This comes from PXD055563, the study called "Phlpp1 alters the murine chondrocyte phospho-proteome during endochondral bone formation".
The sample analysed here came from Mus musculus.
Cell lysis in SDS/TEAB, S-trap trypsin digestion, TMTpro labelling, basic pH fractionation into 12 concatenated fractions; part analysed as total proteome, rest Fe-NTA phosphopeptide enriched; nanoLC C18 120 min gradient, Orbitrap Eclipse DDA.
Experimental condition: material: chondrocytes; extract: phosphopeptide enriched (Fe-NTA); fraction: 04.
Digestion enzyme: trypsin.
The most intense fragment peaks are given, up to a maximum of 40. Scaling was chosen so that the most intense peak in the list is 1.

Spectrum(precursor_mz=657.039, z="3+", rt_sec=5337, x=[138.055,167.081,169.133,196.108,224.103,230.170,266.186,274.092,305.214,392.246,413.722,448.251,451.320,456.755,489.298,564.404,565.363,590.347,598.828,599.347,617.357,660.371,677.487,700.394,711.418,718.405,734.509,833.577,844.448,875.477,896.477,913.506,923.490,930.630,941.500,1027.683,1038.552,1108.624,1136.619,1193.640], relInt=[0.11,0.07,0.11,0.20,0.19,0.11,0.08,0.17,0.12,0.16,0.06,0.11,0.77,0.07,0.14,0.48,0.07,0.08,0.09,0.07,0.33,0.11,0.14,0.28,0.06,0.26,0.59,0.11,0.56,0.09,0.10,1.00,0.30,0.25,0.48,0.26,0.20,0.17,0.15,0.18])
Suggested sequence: [TMTpro]-PSQTGS[Phospho]PPVGLIK[TMTpro], 98%
Modifications: a TMTpro tag on the N-terminus, phosphorylation on S6 and a TMTpro tag on K13 | Formula: C73[13C]14H148N17[15N]4O27P | Monoisotopic mass: 1968.0942 Da | Bond coverage: 10 of 12 | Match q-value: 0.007 | Protein: Ataxin-2-like protein (Atxn2l, Q7TQH0) | Location: 632-644 | Species: Mus musculus | Observed mass: 1968.095 Da
Ion assignments: 451.320 y1, 734.509 y4, 844.448 b6-H3PO4, 941.500 b7-H3PO4, 564.404 y2, 617.357 b3, 700.394 b4-H2O, 718.405 b4, 1027.683 y7, 930.630 y6, 1038.552 b8-H3PO4, 677.487 y3, 489.298 b2, 305.214 cleaved tag, 833.577 y5, 599.347 b3-H2O